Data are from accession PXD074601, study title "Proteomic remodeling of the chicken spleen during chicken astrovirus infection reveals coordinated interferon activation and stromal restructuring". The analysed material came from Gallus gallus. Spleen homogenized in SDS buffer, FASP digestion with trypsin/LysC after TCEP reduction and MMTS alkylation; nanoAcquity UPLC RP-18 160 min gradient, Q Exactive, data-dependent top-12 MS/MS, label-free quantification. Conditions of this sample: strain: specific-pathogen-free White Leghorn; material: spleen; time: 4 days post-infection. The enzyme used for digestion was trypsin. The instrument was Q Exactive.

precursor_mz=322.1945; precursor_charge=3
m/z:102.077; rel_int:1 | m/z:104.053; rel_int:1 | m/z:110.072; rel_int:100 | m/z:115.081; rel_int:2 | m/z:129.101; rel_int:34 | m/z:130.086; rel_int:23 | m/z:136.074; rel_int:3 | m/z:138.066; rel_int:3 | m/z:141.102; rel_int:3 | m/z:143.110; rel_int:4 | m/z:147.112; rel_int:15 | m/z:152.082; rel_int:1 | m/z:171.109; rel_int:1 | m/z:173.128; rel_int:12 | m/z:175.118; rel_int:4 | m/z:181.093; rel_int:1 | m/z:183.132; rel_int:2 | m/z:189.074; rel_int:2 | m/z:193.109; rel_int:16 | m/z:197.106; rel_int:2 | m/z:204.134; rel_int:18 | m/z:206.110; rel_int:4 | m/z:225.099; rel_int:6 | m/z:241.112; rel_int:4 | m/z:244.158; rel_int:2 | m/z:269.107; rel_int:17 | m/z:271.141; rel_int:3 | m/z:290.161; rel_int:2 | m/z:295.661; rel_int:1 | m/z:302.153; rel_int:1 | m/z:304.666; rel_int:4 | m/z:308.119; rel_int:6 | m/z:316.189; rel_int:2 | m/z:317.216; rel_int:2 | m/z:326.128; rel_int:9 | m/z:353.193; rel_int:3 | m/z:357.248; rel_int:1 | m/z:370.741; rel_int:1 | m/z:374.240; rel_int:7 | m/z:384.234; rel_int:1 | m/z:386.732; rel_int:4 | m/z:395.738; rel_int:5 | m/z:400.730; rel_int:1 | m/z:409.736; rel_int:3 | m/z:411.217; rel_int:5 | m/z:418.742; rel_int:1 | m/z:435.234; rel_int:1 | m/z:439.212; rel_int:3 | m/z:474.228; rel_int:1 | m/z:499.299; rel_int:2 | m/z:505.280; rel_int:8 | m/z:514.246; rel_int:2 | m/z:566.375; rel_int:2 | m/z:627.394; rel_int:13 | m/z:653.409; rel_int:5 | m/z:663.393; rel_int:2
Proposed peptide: HSLGGRPLK (99%)
Mods: none | Precursor mass error: +0.3 ppm | Bond coverage: 5 of 8 | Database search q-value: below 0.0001 | Source protein: Heterogeneous nuclear ribonucleoprotein M (HNRNPM, A0A8V1AIA0) | Residues: 140-148 | Taxon: Gallus gallus | Order taken from the database: H1-S2, G4-R6
Peak assignments: immonium H (110.072), y1-H2O (129.101), y1-NH3 (130.086), y1 (147.112), b2 (225.099), b6-H2O(2+) (295.661), b6(2+) (304.666), prec-H2O(3+) (316.189), b7(2+) (353.193), y3 (357.248), y7(2+) (370.741), int(LGGR) (384.234), b8-H2O(2+) (400.730), b8(2+) (409.736), y6 (627.394)